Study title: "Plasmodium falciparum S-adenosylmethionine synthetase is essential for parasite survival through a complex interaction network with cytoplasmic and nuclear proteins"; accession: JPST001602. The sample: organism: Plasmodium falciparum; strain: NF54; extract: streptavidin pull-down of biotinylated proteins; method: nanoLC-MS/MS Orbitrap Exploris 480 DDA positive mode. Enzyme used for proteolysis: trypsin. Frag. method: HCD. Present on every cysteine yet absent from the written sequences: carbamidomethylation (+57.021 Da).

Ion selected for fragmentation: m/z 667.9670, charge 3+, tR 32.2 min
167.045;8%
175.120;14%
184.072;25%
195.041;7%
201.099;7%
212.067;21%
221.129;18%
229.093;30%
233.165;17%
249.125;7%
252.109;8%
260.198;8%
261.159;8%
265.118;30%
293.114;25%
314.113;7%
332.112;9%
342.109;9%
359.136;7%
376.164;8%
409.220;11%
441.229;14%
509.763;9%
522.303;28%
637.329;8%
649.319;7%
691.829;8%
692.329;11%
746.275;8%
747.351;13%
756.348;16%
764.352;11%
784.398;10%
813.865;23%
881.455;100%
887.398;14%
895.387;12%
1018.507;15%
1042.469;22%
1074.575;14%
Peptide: NNFDESYNHPFDISFR (confidence 0.99)
Modifications: none
Molecular formula: C90H120N24O29
Calculated mass: 2000.8653 Da
Error: +6.9 ppm
Matched intensity: 61%
Backbone bonds with an ion: 11 of 15
Neutral mass: 2000.879 Da
Matched peaks: 175.120 -> y1; 201.099 -> a2; 212.067 -> b2-NH3; 229.093 -> b2; 252.109 -> internal NH; 332.112 -> internal DES; 359.136 -> b3-NH3; 376.164 -> b3; 409.220 -> y3; 441.229 -> y7^2; 509.763 -> y8^2; 522.303 -> y4; 637.329 -> y5; 691.829 -> y11^2; 692.329 -> y11^2 13C; 747.351 -> y12-H2O^2; 756.348 -> y12^2; 784.398 -> y6; 813.865 -> y13^2; 881.455 -> y7; 887.398 -> y14^2; 1018.507 -> y8